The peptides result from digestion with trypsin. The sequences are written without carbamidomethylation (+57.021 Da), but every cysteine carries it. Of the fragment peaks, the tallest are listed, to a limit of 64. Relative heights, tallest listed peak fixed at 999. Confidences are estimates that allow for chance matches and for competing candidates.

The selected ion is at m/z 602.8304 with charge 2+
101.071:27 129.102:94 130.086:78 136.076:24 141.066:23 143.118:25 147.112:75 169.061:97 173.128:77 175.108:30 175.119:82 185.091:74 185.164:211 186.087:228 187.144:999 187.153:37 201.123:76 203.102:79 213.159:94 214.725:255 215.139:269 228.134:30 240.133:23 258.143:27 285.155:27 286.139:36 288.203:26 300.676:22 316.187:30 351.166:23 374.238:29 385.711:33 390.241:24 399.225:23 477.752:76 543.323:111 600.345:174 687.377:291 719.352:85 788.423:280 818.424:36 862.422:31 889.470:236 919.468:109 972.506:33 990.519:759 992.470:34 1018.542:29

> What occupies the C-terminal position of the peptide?
Arginine (R)

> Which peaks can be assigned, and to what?
175.119 y1, 288.203 y2, 543.323 y5, 600.345 y6, 300.676 y6^2, 687.377 y7, 788.423 y8, 889.470 y9, 990.519 y10, 215.139 b2, 316.187 b3, 385.711 y8-H2O^2, 972.506 y10-H2O, 399.225 b4-H2O, 187.144 a2, 175.108 internal-TT-CO, 185.091 internal-TT-H2O, 203.102 internal-TT

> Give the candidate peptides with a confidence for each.
  TITTTSGPGTLR, 0.99

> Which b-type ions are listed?
b2 and b3.

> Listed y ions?
y1, y2, y5, y6, y7, y8, y9 and y10.